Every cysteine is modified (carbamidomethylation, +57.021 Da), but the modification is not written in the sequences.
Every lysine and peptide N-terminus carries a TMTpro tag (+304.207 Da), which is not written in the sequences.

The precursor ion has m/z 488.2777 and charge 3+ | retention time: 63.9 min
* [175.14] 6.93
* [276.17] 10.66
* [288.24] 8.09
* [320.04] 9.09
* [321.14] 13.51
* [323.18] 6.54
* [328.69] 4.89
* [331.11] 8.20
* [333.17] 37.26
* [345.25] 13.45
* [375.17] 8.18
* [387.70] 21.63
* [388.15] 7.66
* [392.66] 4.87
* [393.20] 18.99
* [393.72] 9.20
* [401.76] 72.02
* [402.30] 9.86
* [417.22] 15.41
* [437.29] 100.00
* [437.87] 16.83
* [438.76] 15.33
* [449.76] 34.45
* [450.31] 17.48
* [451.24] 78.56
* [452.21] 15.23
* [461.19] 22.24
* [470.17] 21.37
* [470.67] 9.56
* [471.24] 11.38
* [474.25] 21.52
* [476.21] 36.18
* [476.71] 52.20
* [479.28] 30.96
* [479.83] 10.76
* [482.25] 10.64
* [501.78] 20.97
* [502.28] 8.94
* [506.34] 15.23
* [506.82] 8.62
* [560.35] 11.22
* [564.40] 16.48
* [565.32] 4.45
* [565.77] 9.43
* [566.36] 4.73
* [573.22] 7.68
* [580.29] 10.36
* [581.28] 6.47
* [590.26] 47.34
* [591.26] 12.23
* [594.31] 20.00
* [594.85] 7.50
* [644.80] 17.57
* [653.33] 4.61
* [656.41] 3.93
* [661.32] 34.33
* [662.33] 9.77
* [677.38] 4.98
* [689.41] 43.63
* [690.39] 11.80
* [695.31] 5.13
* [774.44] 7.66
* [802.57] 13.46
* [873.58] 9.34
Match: AALELAEQGTR (prob. 0.99)
Formula: C56[13C]7H108N16[15N]2O21 | Theoretical neutral mass: 1461.8112 Da | Precursor mass error: +0.1 ppm | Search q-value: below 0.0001
Fragment ions:
y1: 175.14
y2: 276.17
y6^2: 331.11
y3: 333.17
y7^2: 387.70
b5-18^2: 392.66
b5^2: 401.76
b6^2: 437.29
y4: 461.19
parent-18^3: 482.25
b7^2: 501.78
b3: 560.35
b8^2: 565.77
y5-17: 573.22
y5: 590.26
y5 isotope: 591.26
b9^2: 594.31
b10^2: 644.80
y6: 661.32
y6 isotope: 662.33
b4: 689.41
b4 isotope: 690.39
y7: 774.44
b5: 802.57
b6: 873.58

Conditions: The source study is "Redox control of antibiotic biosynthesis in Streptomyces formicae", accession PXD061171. Species: Streptomyces formicae. The sample: material: whole-cell biomass; medium: SFM agar; time: 5 days growth. Digested with trypsin. The peptide ions were fragmented by CID; the mass spectrometer was Orbitrap Eclipse. Fragment tolerance: 0.5 m/z.